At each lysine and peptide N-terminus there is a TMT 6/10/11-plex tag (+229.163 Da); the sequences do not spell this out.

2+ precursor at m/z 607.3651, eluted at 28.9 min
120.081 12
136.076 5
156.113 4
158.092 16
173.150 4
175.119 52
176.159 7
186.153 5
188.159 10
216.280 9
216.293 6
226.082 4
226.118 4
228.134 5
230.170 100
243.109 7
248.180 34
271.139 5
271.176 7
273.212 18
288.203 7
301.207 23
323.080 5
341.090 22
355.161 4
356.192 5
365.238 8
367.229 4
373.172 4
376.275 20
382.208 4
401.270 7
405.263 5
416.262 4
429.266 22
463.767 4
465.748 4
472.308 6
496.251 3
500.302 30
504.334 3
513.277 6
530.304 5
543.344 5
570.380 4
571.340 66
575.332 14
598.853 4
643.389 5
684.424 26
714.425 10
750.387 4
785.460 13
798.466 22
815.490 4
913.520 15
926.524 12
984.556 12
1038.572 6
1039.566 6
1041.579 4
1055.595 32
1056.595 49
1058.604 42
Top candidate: AQAALNQLR, probability 99%
Modified residues: only the fixed ones
Formula: C49[13C]4H93N16[15N]O15
Monoisotopic mass: 1212.7142 Da
Error: +1.2 ppm
Explained intensity: 57%
Bond coverage: 8 of 8
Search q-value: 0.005
Residues the ladder does not order: none
What each peak is:
y1-NH3+ 158.09
y1+ 175.12
internal-LN 228.13
intact tag 230.17
internal-NQ 243.11
internal-QAA 271.14
y2-NH3+ 271.18
a1+ 273.21
y2+ 288.20
b1+ 301.21
internal-LNQ 356.19
a2+ 401.27
y3+ 416.26
b2+ 429.27
a3+ 472.31
b3+ 500.30
y4-NH3+ 513.28
y4+ 530.30
a4+ 543.34
b4+ 571.34
prec-NH3++ 598.85
y5+ 643.39
b5+ 684.42
y6+ 714.43
y7+ 785.46
b6+ 798.47
y8+ 913.52
b7+ 926.52

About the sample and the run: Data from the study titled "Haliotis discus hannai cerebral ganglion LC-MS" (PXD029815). Taxon: Haliotis discus hannai. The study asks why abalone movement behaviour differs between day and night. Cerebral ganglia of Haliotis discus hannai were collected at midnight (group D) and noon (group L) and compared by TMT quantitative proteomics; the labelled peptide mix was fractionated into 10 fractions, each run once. Recorded for this sample: run type: fraction series; material: cerebral ganglion; time of day: 00:00 (group D) and 12:00 (group L) mixed in TMT set. Digestion: trypsin. Data were collected with HCD fragmentation on LTQ FT.